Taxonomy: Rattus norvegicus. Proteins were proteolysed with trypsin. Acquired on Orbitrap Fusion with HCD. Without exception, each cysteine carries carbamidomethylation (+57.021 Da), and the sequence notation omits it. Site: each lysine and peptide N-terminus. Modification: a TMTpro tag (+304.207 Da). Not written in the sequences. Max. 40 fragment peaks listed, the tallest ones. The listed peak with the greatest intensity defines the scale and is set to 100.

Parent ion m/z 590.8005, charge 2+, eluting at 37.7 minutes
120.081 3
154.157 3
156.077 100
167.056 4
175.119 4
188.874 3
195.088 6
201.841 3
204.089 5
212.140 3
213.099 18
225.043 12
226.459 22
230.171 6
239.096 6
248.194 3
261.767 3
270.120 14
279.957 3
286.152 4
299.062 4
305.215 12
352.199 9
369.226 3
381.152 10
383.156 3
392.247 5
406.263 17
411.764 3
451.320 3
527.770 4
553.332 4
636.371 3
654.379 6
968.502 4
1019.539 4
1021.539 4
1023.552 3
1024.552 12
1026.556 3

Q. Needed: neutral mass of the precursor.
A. Take the m/z, subtract 1.00728, multiply what remains by 2, and you get 1179.586 Da.

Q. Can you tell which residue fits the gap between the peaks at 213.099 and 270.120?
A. The match is glycine (G): gap 57.021, residue mass 57.021.

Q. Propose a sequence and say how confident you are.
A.
1) TFTEQGGH: 98%

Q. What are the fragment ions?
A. 156.08 (y1 +H) | 213.10 (y2 +G) | 270.12 (y3 +G) | 406.26 (b1 +T) | 553.33 (b2 +F) | 654.38 (b3 +T) | 968.50 (b6 +EQG) | 195.09 (y2-H2O) | 381.15 (y4-NH3) | 636.37 (b3-H2O) | 120.08 (immonium F) | 305.22 (intact tag)

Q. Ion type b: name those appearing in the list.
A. b1, b2, b3 and b6.

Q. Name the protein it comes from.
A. Glycerophosphodiester phosphodiesterase domain containing 5 (Gdpd5, A0A8I6GK08), residues 603 to 610.

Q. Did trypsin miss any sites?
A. None were missed.